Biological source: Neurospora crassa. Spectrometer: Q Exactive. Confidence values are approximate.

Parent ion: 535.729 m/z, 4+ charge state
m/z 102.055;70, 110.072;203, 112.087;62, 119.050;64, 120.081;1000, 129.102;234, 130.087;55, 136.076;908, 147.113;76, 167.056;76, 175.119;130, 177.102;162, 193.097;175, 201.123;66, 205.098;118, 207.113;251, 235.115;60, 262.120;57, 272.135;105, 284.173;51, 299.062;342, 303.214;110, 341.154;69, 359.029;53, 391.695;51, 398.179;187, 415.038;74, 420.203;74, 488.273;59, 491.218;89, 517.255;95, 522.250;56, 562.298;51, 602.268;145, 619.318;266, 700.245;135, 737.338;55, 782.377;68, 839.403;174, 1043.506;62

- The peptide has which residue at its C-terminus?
  K = lysine.

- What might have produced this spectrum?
  RDS[+79.9663]GFGYSFGFGYGGSDRK
Confidence: 0.98
Lower-ranked matches: none close

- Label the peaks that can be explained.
  112.087: immonium R-NH3, 120.081: immonium F, 129.102: y1-H2O, 130.087: y1-NH3, 136.076: immonium Y, 147.113: y1, 177.102: internal GF-CO, 205.098: internal GF, 207.113: y6+++, 262.120: internal GFG, 272.135: b2, 303.214: y2, 341.154: b3-H3PO4, 391.695: y7++, 398.179: b4-H3PO4, 420.203: y8++, 522.250: y10++, 562.298: y5, 602.268: b6-H3PO4, 619.318: y6, 700.245: b6, 782.377: y7, 839.403: y8, 1043.506: y10

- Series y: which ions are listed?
  y1, y2, y5, y6, y7, y8 and y10.

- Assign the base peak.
  m/z 120.081 is due to immonium F, that is, the immonium ion of phenylalanine.